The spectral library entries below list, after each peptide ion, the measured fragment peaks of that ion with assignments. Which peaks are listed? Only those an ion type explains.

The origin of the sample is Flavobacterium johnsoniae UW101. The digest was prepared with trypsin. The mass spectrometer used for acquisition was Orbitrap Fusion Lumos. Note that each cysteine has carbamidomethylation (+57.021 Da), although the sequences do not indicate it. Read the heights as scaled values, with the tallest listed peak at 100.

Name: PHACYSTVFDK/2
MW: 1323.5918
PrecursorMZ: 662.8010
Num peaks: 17
120.080 16 Imm-F
129.102 51 y1-H2O
130.086 14 y1-NH3
147.112 20 y1
207.123 16 a2
209.103 9 int. HA
235.118 100 b2
262.139 24 y2
306.156 10 b3
409.207 25 y3
614.276 50 y10²⁺
696.355 11 y6
817.322 7 b7
859.420 17 y7
898.383 7 b8-H2O
916.394 11 b8
1090.484 63 y9
Conf.: 99%

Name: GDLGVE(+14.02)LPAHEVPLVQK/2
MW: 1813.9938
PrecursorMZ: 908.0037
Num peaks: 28
147.113 12 y1
211.144 14 int. LP
257.161 24 y2-H2O
258.145 41 a3
275.172 22 y2
286.141 13 b3
300.156 14 int. GVE(+14.02)
310.214 10 int. VPL
343.162 23 b4
374.240 13 y3
414.236 16 a5
435.199 32 int. PAHE
442.230 26 b5
534.268 42 int. PAHEV
559.323 17 y10²⁺
567.275 10 b6-H2O
584.377 100 y5
585.290 19 b6
683.451 12 y6
949.549 14 y8
1003.530 10 b10
1117.637 88 y10
1132.562 23 b11
1230.721 14 y11
1231.623 16 b12
1232.631 21 b12 M+1
1373.775 19 y12
1441.773 10 b14
Conf.: 90%

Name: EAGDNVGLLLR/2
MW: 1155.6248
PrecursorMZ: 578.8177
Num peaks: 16
157.108 4 y1-H2O
173.092 21 a2
175.118 21 y1
183.075 17 b2-H2O
287.098 9 int. GDN
288.203 13 y2
355.124 10 b4-H2O
401.287 21 y3
469.166 10 b5-H2O
514.372 7 y4
568.237 11 b6-H2O
571.391 100 y5
670.461 27 y6
784.502 26 y7
899.532 12 y8
956.550 32 y9
Conf.: 99%